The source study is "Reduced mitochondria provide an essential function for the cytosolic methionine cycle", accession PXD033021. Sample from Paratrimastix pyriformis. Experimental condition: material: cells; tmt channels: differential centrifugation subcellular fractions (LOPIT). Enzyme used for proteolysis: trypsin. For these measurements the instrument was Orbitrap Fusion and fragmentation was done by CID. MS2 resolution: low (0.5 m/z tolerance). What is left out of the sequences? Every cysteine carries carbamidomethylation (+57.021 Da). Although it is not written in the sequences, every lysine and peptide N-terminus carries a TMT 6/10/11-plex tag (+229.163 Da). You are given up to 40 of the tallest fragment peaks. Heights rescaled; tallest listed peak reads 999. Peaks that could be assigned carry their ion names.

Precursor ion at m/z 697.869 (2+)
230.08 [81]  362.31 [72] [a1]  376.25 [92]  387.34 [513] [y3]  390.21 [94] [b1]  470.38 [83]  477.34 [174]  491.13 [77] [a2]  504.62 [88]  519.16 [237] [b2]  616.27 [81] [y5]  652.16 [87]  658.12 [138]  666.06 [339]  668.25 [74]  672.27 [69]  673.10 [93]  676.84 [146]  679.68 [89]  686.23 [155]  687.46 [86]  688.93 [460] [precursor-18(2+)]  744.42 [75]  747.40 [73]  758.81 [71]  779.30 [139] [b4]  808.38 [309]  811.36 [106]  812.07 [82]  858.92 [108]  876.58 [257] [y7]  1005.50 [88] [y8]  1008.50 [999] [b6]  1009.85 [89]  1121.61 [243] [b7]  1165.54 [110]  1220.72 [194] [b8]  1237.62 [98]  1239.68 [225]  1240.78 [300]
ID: CEFINDLVR - very strong
PTMs: only the fixed ones; Intensity explained: 50%; Bonds covered: 6 of 8; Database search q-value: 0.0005; Source protein: Multisubstrate pseudouridine synthase 7 (PAPYR_1242, A0ABQ8USG0); Residues: 874-882; Taxon: Paratrimastix pyriformis; Precursor neutral mass: 1393.723 Da